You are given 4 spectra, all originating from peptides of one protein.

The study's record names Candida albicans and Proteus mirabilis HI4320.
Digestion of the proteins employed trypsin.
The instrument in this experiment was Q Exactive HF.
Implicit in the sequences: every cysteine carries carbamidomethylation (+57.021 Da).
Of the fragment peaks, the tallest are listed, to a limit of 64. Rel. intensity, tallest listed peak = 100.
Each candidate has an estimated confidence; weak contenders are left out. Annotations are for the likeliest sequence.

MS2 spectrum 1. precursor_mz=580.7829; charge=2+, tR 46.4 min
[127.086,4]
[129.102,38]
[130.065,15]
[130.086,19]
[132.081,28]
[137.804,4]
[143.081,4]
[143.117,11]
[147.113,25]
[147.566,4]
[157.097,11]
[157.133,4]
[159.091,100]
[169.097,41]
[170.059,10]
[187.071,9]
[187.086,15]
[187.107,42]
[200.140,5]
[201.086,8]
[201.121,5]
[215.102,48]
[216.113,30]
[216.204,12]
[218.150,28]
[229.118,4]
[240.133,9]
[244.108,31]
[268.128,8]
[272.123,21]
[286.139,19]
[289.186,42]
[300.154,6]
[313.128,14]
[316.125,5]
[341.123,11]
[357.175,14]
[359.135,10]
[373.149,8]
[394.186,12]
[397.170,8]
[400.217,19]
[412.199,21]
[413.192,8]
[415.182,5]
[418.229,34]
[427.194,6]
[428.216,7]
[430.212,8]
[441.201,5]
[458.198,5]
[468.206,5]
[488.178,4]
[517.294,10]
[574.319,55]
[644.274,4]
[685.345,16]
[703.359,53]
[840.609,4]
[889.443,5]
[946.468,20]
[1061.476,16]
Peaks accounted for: {"147.113": "y1", "218.150": "y2", "289.186": "y3", "418.229": "y4", "517.294": "y5", "574.319": "y6", "703.359": "y7", "889.443": "y8", "946.468": "y9", "1061.476": "y10", "215.102": "b2", "272.123": "b3", "458.198": "b4", "644.274": "b6", "129.102": "y1-18", "130.086": "y1-17", "200.140": "y2-18", "201.121": "y2-17", "400.217": "y4-18", "685.345": "y7-18", "187.107": "a2", "143.081": "int(AA)", "157.097": "int(GV)", "187.071": "int(EG)", "201.086": "int(EA)", "216.113": "int(GW-28)", "229.118": "int(VE)", "244.108": "int(GW)", "268.128": "int(EGV-18)", "286.139": "int(EGV)", "300.154": "int(VEA)", "357.175": "int(GVEA)", "359.135": "int(DGW)", "373.149": "int(GWE)", "415.182": "int(EGVE)", "488.178": "int(DGWE)", "159.091": "immonium W"}
Candidates, best first:
1. VDGWEGVEAAK	firm

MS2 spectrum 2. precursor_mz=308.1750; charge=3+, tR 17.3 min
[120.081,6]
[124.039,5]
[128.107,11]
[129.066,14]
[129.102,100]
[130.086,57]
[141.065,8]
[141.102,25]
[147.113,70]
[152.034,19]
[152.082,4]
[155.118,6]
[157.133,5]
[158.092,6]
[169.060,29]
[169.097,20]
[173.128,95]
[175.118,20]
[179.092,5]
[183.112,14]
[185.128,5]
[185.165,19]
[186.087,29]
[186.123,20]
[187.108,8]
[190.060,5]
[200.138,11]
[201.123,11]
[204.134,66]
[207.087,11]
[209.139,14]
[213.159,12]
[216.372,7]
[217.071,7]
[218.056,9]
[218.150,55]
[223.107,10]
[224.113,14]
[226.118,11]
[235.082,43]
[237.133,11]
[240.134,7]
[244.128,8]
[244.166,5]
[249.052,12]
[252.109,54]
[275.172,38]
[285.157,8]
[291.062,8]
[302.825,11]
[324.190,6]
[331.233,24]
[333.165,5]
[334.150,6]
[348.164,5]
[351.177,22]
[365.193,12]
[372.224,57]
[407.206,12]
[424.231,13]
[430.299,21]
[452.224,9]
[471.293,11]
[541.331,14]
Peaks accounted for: {"147.113": "y1", "204.134": "y2", "275.172": "y3", "372.224": "y4", "471.293": "y5", "201.123": "b2", "452.224": "b4", "129.102": "y1-18", "130.086": "y1-17", "186.123": "y2-18", "187.108": "y2-17", "183.112": "b2-18", "173.128": "a2", "424.231": "a4", "226.118": "int(PAG)", "351.177": "int(NHV)", "365.193": "int(LNH)"}
Candidates, best first:
1. SLNHVPAGK	firm

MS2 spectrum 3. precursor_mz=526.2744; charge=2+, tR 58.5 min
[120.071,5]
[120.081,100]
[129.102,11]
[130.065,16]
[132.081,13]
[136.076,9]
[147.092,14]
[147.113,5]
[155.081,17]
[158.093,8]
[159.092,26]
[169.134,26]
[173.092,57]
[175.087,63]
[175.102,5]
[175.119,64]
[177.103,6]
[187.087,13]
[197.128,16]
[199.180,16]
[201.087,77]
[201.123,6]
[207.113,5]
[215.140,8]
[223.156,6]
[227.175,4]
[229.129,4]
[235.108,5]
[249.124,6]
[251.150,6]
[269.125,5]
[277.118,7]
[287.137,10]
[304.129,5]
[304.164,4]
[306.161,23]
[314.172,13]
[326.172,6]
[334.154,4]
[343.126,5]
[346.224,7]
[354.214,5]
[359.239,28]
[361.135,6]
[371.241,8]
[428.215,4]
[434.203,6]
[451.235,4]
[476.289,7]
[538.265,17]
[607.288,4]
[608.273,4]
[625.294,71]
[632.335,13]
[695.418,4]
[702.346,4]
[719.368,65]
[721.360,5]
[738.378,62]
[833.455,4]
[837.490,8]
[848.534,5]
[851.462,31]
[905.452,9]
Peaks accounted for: {"175.119": "y1", "304.164": "y2", "451.235": "y3", "538.265": "y4", "625.294": "y5", "738.378": "y6", "851.462": "y7", "201.087": "b2", "314.172": "b3", "158.093": "y1-17", "287.137": "y2-17", "434.203": "y3-17", "607.288": "y5-18", "608.273": "y5-17", "721.360": "y6-17", "833.455": "y7-18", "173.092": "a2", "199.180": "int(IL-28)", "201.123": "int(LS)", "207.113": "int(SF-28)", "227.175": "int(IL)", "235.108": "int(SF)", "249.124": "int(FE-28)", "277.118": "int(FE)", "120.081": "immonium F"}
Candidates, best first:
1. AEILSSFER	firm
Likely co-fragmented peptide: FWSGTDLAR/2 at m/z 526.76, with b2 334.154, y3 359.239, y6 632.335, y7 719.368, y8 905.452

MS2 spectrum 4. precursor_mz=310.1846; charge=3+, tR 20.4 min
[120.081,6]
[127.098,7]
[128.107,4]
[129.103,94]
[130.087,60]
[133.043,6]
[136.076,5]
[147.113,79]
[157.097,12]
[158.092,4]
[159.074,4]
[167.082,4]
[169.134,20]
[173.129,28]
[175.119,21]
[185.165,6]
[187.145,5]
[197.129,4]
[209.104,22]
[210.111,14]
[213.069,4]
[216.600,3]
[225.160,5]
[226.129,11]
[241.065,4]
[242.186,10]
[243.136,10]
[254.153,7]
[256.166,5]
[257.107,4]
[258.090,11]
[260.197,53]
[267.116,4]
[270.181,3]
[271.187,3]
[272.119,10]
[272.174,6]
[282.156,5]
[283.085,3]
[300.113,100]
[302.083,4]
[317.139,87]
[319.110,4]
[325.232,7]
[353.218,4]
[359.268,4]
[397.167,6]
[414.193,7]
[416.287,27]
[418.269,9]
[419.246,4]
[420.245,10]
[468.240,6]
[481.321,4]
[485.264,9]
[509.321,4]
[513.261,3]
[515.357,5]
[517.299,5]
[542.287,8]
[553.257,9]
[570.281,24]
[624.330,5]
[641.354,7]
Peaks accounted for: {"147.113": "y1", "260.197": "y2", "359.268": "y3", "416.287": "y4", "515.357": "y5", "317.139": "b2", "159.074": "b2^2+", "414.193": "b3", "513.261": "b4", "570.281": "b5", "129.103": "y1-18", "130.087": "y1-17", "242.186": "y2-18", "300.113": "b2-17", "397.167": "b3-17", "553.257": "b5-17", "133.043": "a1", "485.264": "a4", "542.287": "a5", "157.097": "int(VG)", "169.134": "int(PV-28)", "197.129": "int(PV)", "256.166": "int(VGV)", "270.181": "int(GVL)", "353.218": "int(PVGV)"}
Candidates, best first:
1. CRPVGVLK	firm

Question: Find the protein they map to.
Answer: Inorganic pyrophosphatase (ppa, B4F297, Proteus mirabilis).

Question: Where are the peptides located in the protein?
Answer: SLNHVPAGK (2-10), CRPVGVLK (88-95), VDGWEGVEAAK (153-163), AEILSSFER (164-172).

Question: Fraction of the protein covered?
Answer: They account for 37 of the protein's 175 residues (21%).